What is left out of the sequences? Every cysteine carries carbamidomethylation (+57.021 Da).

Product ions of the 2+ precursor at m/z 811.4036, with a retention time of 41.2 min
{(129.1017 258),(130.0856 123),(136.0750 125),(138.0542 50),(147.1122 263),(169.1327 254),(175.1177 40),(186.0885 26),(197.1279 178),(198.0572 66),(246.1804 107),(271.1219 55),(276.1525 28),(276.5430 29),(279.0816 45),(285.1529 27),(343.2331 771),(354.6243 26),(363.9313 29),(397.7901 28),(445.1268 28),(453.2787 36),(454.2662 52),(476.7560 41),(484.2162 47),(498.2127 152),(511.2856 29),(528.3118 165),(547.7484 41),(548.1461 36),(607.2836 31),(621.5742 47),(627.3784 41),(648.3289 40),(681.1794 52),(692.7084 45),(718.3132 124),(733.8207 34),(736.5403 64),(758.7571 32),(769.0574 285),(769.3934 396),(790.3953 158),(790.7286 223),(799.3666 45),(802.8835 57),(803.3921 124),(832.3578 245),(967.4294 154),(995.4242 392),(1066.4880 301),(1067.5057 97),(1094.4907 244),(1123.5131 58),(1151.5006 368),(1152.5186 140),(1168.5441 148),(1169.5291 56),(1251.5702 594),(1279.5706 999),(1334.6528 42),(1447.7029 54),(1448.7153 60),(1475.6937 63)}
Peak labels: 147.1122 (y1); 246.1804 (y2); 343.2331 (y3); 528.3118 (y5); 627.3784 (y6); 1334.6528 (y12); 718.3132 (b6); 832.3578 (b7); 995.4242 (b8); 498.2127 (b8^2); 1094.4907 (b9); 547.7484 (b9^2); 1151.5006 (b10); 1279.5706 (b11); 1475.6937 (b13); 129.1017 (y1-H2O); 130.0856 (y1-NH3); 453.2787 (y4-H2O); 454.2662 (y4-NH3); 511.2856 (y5-NH3); 271.1219 (b2-NH3); 967.4294 (a8); 1066.4880 (a9); 1123.5131 (a10); 1251.5702 (a11); 1447.7029 (a13); 802.8835 (precursor-NH3^2); 169.1327 (int PV-CO); 186.0885 (int GQ); 197.1279 (int PV); 285.1529 (int VGQ); 136.0750 (imm Y); 1448.7153 (a13 13C)
Possible peptides:
#1 MRETAENYVGQPVK (99%)
Precursor mass error: -0.2 ppm | Explained intensity: 72% | Backbone bonds with an ion: 9 of 13 | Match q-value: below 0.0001 | Neutral mass: 1620.793 Da | Residues the ladder does not order: M1-R2, E3-E6

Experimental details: The analysed material came from Mytilus edulis. Digestive gland mitochondria; Pro-Q Diamond phosphoprotein enrichment; short SDS-PAGE, in-gel reduction, alkylation, trypsin digestion, StageTip cleanup; nano-LC reversed phase ESI-MS/MS on Q Exactive Plus, label-free. Conditions of this sample: material: digestive gland mitochondria; extract: phosphoprotein enrichment; treatment: hypoxia-reoxygenation (10 min anoxia, 15 min reoxygenation). Enzyme used for proteolysis: trypsin.